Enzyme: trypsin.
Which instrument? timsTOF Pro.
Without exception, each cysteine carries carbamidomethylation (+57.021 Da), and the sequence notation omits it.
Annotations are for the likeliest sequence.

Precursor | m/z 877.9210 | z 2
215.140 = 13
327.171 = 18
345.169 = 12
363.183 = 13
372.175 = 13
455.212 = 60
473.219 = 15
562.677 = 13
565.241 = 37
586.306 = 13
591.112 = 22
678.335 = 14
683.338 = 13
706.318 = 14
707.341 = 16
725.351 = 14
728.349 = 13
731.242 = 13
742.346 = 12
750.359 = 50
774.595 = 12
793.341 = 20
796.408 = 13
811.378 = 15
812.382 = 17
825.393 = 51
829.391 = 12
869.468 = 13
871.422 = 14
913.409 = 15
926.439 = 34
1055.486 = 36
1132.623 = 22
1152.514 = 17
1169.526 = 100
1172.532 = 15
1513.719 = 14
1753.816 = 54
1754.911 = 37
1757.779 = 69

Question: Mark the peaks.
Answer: 363.183 -> y3 | 565.241 -> y5 | 678.335 -> y6 | 825.393 -> y7 | 926.439 -> y8 | 1055.486 -> y9 | 1169.526 -> y10 | 706.318 -> y12++ | 473.219 -> b4 | 586.306 -> b5 | 829.391 -> b7 | 345.169 -> y3-H2O | 1152.514 -> y10-NH3 | 455.212 -> b4-H2O | 811.378 -> b7-H2O | 913.409 -> b8-NH3 | 215.140 -> a2

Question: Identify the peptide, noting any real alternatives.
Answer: EITELNETFLSDSEK (0.98)

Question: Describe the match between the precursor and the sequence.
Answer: Compared with the calculated m/z (877.9202), the error amounts to +0.9 ppm.